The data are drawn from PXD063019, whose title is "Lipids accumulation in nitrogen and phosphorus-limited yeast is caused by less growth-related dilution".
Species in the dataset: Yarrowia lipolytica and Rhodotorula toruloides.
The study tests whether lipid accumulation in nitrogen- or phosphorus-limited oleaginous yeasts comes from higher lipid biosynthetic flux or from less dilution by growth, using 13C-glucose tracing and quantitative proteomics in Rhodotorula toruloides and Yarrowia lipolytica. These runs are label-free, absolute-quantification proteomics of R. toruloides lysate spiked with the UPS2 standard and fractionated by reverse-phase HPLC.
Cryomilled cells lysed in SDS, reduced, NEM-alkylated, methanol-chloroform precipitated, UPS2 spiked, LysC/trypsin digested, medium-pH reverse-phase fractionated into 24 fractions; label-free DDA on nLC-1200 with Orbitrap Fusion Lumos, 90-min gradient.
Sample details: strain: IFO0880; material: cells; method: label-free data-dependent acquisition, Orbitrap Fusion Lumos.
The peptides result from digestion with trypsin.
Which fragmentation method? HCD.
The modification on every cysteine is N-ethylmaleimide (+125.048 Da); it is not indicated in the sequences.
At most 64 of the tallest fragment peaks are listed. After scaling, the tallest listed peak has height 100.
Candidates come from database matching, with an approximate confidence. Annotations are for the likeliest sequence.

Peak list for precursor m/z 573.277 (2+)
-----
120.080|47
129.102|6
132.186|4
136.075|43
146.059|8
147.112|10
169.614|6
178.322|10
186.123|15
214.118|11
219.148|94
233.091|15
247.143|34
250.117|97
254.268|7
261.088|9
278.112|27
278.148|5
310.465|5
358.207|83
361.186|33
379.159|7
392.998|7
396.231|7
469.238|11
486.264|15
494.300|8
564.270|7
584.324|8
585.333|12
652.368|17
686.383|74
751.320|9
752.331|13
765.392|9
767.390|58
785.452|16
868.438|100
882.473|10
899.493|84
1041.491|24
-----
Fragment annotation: F immonium = 120.080, y1-H2O = 129.102, Y immonium = 136.075, y1 = 147.112, a2 = 250.117, b2-NH3 = 261.088, b2 = 278.112, b3 = 379.159, y4 = 494.300, p-H2O^2 = 564.270, y6 = 652.368, y7 = 767.390, y8 = 868.438
Peptide: NYTDSASFIK, 99%
Chemical formula: C51H76N12O18
Calculated monoisotopic mass: 1144.5401 Da
Share of listed intensity explained: 41%
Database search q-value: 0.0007
Stretches of unproven order: N1-Y2, S5-A6, S7-I9
Likely co-fragmented peptide: FVNVTVQPGGK [z=2] - b2 = 247.143, y4 = 358.207, b3 = 361.186, y5 = 486.264, y6 = 585.333, y7 = 686.383, y8 = 785.452, y9 = 899.493